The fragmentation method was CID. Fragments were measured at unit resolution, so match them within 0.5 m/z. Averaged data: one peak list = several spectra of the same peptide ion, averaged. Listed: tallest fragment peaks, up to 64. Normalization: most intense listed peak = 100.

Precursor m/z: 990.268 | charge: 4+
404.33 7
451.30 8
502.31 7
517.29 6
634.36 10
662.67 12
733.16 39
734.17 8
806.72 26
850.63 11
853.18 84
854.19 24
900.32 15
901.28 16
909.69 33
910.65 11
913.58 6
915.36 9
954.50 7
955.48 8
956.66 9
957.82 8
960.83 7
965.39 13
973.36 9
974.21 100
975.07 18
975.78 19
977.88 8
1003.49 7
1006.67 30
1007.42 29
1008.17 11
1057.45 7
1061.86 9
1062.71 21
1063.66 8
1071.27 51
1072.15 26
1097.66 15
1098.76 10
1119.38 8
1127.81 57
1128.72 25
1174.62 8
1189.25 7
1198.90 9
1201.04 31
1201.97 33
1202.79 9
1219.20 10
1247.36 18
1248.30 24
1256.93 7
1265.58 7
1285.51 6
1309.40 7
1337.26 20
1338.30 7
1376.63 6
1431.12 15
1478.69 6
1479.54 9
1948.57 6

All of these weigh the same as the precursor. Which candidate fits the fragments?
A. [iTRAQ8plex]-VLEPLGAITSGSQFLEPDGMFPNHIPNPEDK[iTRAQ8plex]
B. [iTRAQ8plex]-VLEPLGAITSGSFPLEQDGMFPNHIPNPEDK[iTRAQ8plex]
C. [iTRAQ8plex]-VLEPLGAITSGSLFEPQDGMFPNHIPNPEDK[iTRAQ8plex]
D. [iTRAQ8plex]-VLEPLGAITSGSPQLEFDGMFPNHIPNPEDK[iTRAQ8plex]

Best fit: A

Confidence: confident
Ions assigned:
- y(1), 451.30
- y(6), 1003.49
- y(6)²⁺, 502.31
- y(10)²⁺, 733.16
- y(11)²⁺, 806.72
- y(15)²⁺, 1006.67
- y(16)²⁺, 1071.27
- y(17)²⁺, 1127.81
- y(18)²⁺, 1201.04
- y(19)²⁺, 1265.58
- y(21)²⁺, 1337.26
- y(23)²⁺, 1431.12
- y(23)³⁺, 954.50
- b(1), 404.33
- b(2), 517.29
- b(6), 913.58
- b(8), 1097.66
- b(9), 1198.90
- b(14)²⁺, 853.18
- b(15)²⁺, 909.69
- b(16)²⁺, 974.21
- a(7), 956.66
- y(13)²⁺ or b(15)-H2O²⁺, 900.32
- b(8) M+1, 1098.76